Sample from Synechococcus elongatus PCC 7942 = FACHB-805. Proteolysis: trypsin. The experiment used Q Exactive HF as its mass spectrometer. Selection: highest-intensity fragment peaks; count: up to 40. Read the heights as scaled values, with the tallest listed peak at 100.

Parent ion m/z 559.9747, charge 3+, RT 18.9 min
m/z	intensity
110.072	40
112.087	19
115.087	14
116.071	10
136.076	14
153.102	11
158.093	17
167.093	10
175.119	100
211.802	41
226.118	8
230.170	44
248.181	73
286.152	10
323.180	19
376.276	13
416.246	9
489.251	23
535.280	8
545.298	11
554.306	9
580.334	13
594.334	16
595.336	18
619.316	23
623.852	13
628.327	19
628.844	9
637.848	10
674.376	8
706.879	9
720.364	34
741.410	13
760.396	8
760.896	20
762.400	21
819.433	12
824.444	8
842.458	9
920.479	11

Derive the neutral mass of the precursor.
A neutral mass of 1676.902 Da follows from (m/z − 1.00728) × 3.

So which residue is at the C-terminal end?
R = arginine.

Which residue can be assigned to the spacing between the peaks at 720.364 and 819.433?
It works out to 99.069, which fits valine (V) (residue mass 99.068).

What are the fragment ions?
y1+ at 175.119; y6+ at 619.316; y7+ at 720.364; y8+ at 819.433; y9+ at 920.479; y11++ at 595.336; b3+ at 489.251; b4++ at 323.180; b10++ at 594.334; b11++ at 637.848; y1-NH3+ at 158.093; y2-NH3+ at 286.152; b4-NH3+ at 628.327; b5-NH3+ at 741.410; b6-NH3+ at 842.458; b11-H2O++ at 628.844; imm R-NH3 at 112.087; whole tag at 230.170

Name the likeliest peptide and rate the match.
1. (tmt)-GSDRLTVTGASTQR, 0.99

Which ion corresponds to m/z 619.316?
At m/z 619.316 the ion is y6+, which denotes the last 6 residues (GASTQR), charge 1+.

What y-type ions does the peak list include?
y1, y6, y7, y8, y9 and y11.